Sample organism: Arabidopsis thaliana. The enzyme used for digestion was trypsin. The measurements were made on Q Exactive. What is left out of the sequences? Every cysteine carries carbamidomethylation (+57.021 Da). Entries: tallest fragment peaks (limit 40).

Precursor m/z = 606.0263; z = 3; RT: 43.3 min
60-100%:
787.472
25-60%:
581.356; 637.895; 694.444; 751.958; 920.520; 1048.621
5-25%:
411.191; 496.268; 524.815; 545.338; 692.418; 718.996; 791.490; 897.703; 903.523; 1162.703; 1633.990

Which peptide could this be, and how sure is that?
EIADILLKEVFERLK
Reliability: 0.99

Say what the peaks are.
545.338 is y4; 692.418 is y5; 791.490 is y6; 920.520 is y7; 1048.621 is y8; 524.815 is y8²⁺; 581.356 is y9²⁺; 637.895 is y10²⁺; 694.444 is y11²⁺; 751.958 is y12²⁺; 787.472 is y13²⁺; 411.191 is b4-H2O